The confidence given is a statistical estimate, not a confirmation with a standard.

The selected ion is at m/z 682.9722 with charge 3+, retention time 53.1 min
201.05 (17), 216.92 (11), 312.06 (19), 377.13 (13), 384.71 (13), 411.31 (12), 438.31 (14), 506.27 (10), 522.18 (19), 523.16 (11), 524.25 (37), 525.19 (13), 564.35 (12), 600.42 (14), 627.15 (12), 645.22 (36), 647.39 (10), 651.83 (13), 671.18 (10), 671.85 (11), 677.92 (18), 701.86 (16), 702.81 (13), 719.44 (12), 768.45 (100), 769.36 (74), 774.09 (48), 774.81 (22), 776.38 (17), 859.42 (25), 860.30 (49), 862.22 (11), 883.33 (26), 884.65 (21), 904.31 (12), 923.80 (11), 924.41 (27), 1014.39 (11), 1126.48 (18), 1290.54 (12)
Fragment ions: 377.13 y3 | 524.25 y4 | 671.18 y5 | 768.45 y6 | 384.71 y6 2+ | 883.33 y7 | 1126.48 y9 | 701.86 y11 2+ | 774.09 y13 2+ | 859.42 y15 2+ | 924.41 y16 2+ | 201.05 b2 | 312.06 b3-H2O | 627.15 b7-H2O | 904.31 b9-NH3 | 506.27 y8 2+ or y4-H2O | 645.22 b7 or y10 2+ | 525.19 y4 13C
Best hit: EAEGNGSIYDKDPFFSDR [99%]
Formula: C89H127N23O33 | Calculated monoisotopic mass: 2045.8967 Da | Mass error: -0.9 ppm | Share of listed intensity explained: 53% | Bond coverage: 10 of 17 | Neutral mass: 2045.895 Da

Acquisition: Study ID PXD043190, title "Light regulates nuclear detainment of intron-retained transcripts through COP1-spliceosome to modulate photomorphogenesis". Sample: Arabidopsis thaliana. Sample details: genotype: DCS6 overexpression (YFP tag); treatment: immunoprecipitation bait DCS6 (YFP tag). The protein sample was treated with trypsin for digestion. Fragmentation: HCD; instrument: Orbitrap Fusion. Fragment tolerance: 0.5 m/z.